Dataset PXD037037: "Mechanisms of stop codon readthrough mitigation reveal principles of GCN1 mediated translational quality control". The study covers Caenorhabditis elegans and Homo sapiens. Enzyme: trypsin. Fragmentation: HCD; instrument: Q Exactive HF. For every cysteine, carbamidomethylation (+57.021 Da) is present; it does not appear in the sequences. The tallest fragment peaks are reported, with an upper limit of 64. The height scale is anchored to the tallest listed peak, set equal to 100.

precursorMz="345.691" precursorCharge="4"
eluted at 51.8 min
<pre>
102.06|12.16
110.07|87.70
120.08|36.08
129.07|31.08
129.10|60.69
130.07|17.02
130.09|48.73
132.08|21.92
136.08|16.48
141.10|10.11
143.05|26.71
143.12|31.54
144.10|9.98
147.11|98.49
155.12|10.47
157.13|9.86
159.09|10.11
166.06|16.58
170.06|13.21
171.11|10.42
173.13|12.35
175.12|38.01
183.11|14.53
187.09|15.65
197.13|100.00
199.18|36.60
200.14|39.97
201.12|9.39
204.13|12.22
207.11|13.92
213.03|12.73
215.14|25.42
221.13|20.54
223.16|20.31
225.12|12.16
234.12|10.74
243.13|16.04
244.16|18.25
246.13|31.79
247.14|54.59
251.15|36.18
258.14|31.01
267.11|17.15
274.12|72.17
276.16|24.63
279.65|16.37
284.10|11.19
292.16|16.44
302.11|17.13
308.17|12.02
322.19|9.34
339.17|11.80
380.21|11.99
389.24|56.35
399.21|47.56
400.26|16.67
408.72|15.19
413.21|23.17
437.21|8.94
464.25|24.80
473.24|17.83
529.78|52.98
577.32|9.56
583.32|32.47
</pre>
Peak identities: y1 = 175.12; y6^2 = 408.72; y7^2 = 473.24; y8^2 = 529.78; y9^3 = 399.21; b3 = 322.19; a2 = 157.13; Imm-E = 102.06; Imm-H = 110.07
Candidates:
  ALHLEELNERR	almost certain
Modified residues: none | Molecular formula: C58H98N20O19 | Calculated mass: 1378.7317 Da | Intensity explained: 17% | Cleavages seen: 5 of 10 | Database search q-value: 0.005 | Protein: Eukaryotic translation initiation factor 3 subunit A (egl-45, P34339) | Position in protein: 712-722 | Stretches of unproven order: A1-L2, E6-R10